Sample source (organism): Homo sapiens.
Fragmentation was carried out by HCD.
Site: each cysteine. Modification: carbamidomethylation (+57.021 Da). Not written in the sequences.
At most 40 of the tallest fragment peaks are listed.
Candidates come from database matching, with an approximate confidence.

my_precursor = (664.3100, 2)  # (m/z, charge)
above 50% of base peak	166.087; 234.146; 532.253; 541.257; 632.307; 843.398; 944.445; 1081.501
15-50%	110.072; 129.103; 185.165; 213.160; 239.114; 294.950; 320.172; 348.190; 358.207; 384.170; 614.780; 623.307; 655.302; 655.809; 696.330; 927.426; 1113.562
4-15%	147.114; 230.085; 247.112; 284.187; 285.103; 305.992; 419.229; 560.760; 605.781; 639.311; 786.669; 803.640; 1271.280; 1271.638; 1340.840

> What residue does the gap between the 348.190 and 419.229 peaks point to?
The spacing of 71.039 matches alanine (A), whose residue mass is 71.037.

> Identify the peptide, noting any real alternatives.
VM(ox)HTFGGYANSK
Conf.: 99%
Close rivals: -

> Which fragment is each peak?
110.072 = imm(H), 129.103 = y1-H2O, 147.114 = y1, 234.146 = y2, 239.114 = int. HT, 247.112 = b2, 285.103 = int. M(ox)H, 320.172 = b3-CH4SO, 348.190 = y3, 384.170 = b3, 419.229 = y4, 532.253 = y10-H2O^2+, 541.257 = y10^2+, 605.781 = y11-H2O^2+, 614.780 = y11^2+, 632.307 = parent-CH4SO^2+, 639.311 = y6, 655.302 = parent-H2O^2+, 655.809 = parent-H2O^2+ isotope, 696.330 = y7, 843.398 = y8, 927.426 = y9-NH3, 944.445 = y9, 1081.501 = y10